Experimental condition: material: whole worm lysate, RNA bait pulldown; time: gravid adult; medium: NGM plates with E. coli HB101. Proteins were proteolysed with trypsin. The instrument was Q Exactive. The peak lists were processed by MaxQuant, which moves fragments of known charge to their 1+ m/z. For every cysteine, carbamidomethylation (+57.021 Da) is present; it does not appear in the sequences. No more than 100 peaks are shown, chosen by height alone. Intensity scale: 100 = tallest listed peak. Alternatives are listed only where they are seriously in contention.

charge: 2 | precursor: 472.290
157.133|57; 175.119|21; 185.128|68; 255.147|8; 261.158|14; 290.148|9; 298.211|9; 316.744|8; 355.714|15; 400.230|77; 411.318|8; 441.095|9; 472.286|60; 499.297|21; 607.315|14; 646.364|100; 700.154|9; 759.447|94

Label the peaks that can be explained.
175.119 y1, 400.230 y3, 499.297 y4, 646.364 y5, 759.447 y6, 185.128 b2, 298.211 b3, 157.133 a2, 472.286 parent²⁺, 261.158 internal-LF

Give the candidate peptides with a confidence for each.
#1 ALLFVPQR	near certain